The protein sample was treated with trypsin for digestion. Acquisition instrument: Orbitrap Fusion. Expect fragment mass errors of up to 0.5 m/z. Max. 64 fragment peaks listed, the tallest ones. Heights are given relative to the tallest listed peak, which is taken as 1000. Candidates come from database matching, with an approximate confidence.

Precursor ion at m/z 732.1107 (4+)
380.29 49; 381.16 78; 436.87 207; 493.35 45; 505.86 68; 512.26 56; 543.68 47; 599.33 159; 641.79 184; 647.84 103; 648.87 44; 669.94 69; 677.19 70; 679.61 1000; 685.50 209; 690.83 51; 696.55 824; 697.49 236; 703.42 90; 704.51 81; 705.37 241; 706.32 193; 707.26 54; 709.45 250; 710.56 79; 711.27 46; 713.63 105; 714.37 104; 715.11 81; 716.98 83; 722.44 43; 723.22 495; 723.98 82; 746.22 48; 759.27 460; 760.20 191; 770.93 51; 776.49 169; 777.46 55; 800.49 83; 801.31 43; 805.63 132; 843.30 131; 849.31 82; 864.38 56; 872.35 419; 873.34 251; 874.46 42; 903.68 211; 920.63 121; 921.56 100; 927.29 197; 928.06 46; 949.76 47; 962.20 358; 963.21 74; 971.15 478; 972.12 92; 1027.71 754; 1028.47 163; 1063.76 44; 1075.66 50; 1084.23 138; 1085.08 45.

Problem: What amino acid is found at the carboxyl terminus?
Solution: K, that is, lysine.

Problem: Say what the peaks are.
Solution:
mz,ion
381.16,y_3+ +YAK
512.26,y_4+ +M
599.33,y_5+ +S
759.27,y_6+ +C[Carbamidomethyl]
380.29,y_6++
872.35,y_7+ +I
436.87,y_7++
493.35,y_8++ +I
1063.76,y_18++
709.45,y_18+++
800.49,b_8+
505.86,b_10++ +PL
713.63,b_13++ +C[Carbamidomethyl]VR
920.63,b_17++
971.15,b_18++ +T
647.84,b_18+++
1027.71,b_19++ +I
685.50,b_19+++
1084.23,b_20++ +I
723.22,b_20+++
805.63,b_22+++ +C[Carbamidomethyl]S
849.31,b_23+++ +M
903.68,b_24+++ +Y
927.29,b_25+++ +A
962.20,b_18-H2O++
776.49,b_21+++ or y_20+++
760.20,y_6+ 13C
801.31,b_8+ 13C
873.34,y_7+ 13C

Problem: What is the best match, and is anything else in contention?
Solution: GGDKELAEPLC[Carbamidomethyl]VRPTSETIIC[Carbamidomethyl]SMYAK, 99%

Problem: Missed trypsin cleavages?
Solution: 1 missed, following K4.

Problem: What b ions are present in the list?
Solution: b8, b10, b13, b17, b18, b19, b20, b22, b23, b24 and b25.